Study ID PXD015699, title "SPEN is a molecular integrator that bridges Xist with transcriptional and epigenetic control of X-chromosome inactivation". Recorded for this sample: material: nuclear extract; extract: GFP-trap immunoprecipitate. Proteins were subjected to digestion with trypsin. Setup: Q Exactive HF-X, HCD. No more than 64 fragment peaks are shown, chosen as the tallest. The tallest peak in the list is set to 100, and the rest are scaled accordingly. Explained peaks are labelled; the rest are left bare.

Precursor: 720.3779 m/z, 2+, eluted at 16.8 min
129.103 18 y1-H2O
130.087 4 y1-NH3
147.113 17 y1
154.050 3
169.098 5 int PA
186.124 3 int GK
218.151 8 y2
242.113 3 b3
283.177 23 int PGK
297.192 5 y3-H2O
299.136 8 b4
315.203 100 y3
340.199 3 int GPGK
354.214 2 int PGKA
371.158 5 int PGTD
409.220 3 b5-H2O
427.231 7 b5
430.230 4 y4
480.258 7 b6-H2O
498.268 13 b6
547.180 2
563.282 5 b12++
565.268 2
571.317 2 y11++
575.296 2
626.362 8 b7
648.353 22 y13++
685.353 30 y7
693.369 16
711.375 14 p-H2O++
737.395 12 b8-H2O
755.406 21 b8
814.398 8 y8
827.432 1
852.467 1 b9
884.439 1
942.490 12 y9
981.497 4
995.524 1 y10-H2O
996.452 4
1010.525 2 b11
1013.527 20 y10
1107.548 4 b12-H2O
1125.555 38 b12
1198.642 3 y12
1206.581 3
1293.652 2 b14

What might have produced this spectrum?
SGPGKAKEPGTDPAK, very high

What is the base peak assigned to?
The signal at m/z 315.203 corresponds to y3, namely the last 3 residues (PAK), charge 1+.

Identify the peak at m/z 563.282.
The m/z 563.282 peak is b12++, meaning the first 12 residues (SGPGKAKEPGTD), charge 2+.

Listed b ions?
b3, b4, b5, b6, b7, b8, b9, b11, b12 and b14.